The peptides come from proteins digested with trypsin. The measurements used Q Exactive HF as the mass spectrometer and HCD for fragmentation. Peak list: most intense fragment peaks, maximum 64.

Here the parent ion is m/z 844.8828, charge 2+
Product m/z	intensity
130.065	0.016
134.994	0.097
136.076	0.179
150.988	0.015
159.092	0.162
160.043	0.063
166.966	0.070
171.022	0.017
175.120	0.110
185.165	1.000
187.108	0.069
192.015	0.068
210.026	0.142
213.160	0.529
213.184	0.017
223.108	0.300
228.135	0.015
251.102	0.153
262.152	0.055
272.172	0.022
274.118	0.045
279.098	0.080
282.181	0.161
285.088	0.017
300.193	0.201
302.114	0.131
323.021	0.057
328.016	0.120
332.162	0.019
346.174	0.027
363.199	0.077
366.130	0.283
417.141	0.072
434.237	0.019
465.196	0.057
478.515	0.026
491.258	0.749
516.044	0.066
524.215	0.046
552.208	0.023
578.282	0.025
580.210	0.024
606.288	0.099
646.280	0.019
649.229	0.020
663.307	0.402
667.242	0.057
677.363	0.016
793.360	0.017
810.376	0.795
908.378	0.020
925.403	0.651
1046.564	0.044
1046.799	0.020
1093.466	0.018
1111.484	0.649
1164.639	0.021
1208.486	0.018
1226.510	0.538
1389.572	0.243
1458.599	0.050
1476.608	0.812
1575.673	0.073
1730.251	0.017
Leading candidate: IVSYDWDFGDGATSR (0.99)
Formula: C75H105N19O26 | Theoretical neutral mass: 1687.7478 Da | Error: +1.9 ppm | Share of listed intensity explained: 89% | Cleavages seen: 14 of 14 | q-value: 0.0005 | Measured neutral mass: 1687.751 Da | Residues whose order the peaks leave open: none
Assigned peaks: imm. Y (136.076) | imm. W (159.092) | y1 (175.120) | a2 (185.165) | int(VS) (187.108) | b2 (213.160) | int(SY-CO) (223.108) | int(SY) (251.102) | y2 (262.152) | int(DW-CO) (274.118) | int(YD) (279.098) | b3-H2O (282.181) | b3 (300.193) | int(DW) (302.114) | y3-NH3 (346.174) | y3 (363.199) | int(SYD) (366.130) | int(DWD) (417.141) | y4 (434.237) | int(VSYD) (465.196) | y5 (491.258) | int(SYDW) (552.208) | b5 (578.282) | y6 (606.288) | y7-NH3 (646.280) | y7 (663.307) | y8 (810.376) | y9-NH3 (908.378) | y9 (925.403) | y10-H2O (1093.466) | y10 (1111.484) | y11 (1226.510) | y12 (1389.572) | y13-H2O (1458.599) | y13 (1476.608) | y14 (1575.673)